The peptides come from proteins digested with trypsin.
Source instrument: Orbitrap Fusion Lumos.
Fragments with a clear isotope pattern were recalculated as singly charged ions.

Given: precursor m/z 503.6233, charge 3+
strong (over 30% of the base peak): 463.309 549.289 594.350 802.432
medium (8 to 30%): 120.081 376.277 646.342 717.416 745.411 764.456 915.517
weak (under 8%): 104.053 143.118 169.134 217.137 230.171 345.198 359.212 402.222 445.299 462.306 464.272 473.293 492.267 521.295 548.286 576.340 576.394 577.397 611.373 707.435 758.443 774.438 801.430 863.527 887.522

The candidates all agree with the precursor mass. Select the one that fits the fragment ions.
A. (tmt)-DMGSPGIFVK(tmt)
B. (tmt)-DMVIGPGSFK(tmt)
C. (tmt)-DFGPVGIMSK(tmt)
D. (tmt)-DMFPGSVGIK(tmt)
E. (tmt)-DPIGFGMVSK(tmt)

Option C. Matched b and y fragment ions: 2 for A, 4 for B, 13 for C, 2 for D and 3 for E.

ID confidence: 99%
Peak assignments: 376.277 [y1] | 463.309 [y2] | 594.350 [y3] | 707.435 [y4] | 764.456 [y5] | 863.527 [y6] | 345.198 [b1] | 492.267 [b2] | 549.289 [b3] | 646.342 [b4] | 745.411 [b5] | 802.432 [b6] | 915.517 [b7] | 445.299 [y2-H2O] | 576.340 [y3-H2O] | 464.272 [a2] | 521.295 [a3] | 717.416 [a5] | 774.438 [a6] | 887.522 [a7] | 104.053 [imm M] | 120.081 [imm F] | 230.171 [intact tag]